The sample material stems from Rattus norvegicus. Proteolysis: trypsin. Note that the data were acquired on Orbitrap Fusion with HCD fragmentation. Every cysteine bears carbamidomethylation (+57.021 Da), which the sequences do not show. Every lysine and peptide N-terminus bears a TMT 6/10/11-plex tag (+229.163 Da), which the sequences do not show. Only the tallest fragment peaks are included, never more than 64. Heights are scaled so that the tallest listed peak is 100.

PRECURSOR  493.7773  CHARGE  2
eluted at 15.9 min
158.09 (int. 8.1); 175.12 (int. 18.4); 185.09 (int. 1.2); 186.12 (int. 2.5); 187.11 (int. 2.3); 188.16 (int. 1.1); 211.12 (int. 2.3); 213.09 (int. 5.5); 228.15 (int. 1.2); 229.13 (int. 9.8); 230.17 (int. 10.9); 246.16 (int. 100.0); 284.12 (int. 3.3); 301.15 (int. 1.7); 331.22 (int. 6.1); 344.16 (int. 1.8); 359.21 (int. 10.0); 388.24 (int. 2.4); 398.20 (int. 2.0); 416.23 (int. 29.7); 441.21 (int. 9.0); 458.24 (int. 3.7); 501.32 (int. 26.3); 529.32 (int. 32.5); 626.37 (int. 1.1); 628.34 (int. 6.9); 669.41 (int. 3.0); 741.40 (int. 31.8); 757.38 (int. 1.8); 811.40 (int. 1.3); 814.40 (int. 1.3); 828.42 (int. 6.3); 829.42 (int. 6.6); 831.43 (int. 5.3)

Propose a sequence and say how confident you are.
EGIPDAR [99%]

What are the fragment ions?
175.12 = y1 +R | 246.16 = y2 +A | 458.24 = y4 +PD | 628.34 = y6 +GI | 359.21 = b1 +E | 416.23 = b2 +G | 529.32 = b3 +I | 626.37 = b4 +P | 741.40 = b5 +D | 158.09 = y1-NH3 | 228.15 = y2-H2O | 229.13 = y2-NH3 | 344.16 = y3-NH3 | 441.21 = y4-NH3 | 331.22 = a1 | 388.24 = a2 | 501.32 = a3 | 185.09 = internal-PD-CO | 213.09 = internal-PD | 284.12 = internal-PDA | 230.17 = cleaved tag